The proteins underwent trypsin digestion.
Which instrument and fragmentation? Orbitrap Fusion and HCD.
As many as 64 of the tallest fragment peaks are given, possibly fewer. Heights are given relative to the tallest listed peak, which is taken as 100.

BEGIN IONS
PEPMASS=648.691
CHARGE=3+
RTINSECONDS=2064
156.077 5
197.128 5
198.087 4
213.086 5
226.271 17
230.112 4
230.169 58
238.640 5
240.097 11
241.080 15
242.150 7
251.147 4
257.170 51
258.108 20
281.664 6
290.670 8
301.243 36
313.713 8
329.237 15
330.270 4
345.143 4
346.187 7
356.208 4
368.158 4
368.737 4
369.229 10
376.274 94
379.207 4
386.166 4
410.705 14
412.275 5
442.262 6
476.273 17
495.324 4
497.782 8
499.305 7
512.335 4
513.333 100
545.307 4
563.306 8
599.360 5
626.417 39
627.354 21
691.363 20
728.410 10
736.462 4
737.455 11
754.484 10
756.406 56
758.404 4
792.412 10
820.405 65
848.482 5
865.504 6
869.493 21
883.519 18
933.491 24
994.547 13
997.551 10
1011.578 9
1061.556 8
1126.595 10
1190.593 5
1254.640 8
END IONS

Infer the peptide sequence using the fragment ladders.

Given a precursor m/z of 648.691 and a charge of 3+, the neutral mass equals 1943.051 Da.

y ladder (C-terminus first), start = water + proton (19.018):
y1 376.274: +357.256 = K(+229.16)
y2 513.333: +137.059 = H
y3 626.417: +113.084 = L/I
y5 883.519: +257.102 = maybe A + W, or C(+57.02) + P, or E + Q; order not shown
y6 1011.578: +128.059 = Q
Gap from the last y ion to MH+: 932.48 = residues not identified by this step

b ions: N-terminus first, starting mass one proton (1.007):
b1 329.237: +328.230 = V with the terminal +229.16
b2 476.273: +147.036 = M(+15.99)
b3 563.306: +87.033 = S
b4 691.363: +128.057 = Q
b5 820.405: +129.042 = E
b6 933.491: +113.086 = L/I
b7 1061.556: +128.065 = Q
b8 1190.593: +129.037 = E

Between the cleavages of b 1190.593 and y 626.417, by the precursor mass: 128.06 = Q

The assignment is (tmt)-VM(ox)SQEIQEQLHK(tmt), and calculation gives its mass as 1943.055 Da. The masses do not tell L from I, so that choice is not read from the ladders.

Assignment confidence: 99%
Fragment annotation:
| m/z | ion |
|---|---|
| 230.112 | int. QE-CO |
| 230.169 | whole tag |
| 240.097 | int. QE-H2O |
| 242.150 | int. IQ |
| 251.147 | int. LH |
| 257.170 | y2^2+ |
| 258.108 | int. QE |
| 301.243 | a1 |
| 313.713 | y3^2+ |
| 329.237 | b1 |
| 368.158 | int. QEQ-H2O |
| 369.229 | y4-NH3^2+ |
| 376.274 | y1 |
| 379.207 | int. QLH |
| 386.166 | int. QEQ |
| 412.275 | b2-CH4SO |
| 442.262 | y5^2+ |
| 476.273 | b2 |
| 495.324 | y2-H2O |
| 497.782 | y6-NH3^2+ |
| 499.305 | b3-CH4SO |
| 513.333 | y2 |
| 563.306 | b3 |
| 626.417 | y3 |
| 627.354 | y8^2+ |
| 691.363 | b4 |
| 736.462 | y4-H2O |
| 737.455 | y4-NH3 |
| 756.406 | b5-CH4SO |
| 792.412 | a5 |
| 820.405 | b5 |
| 865.504 | y5-H2O |
| 869.493 | b6-CH4SO |
| 883.519 | y5 |
| 933.491 | b6 |
| 994.547 | y6-NH3 |
| 997.551 | b7-CH4SO |
| 1011.578 | y6 |
| 1061.556 | b7 |
| 1126.595 | b8-CH4SO |
| 1190.593 | b8 |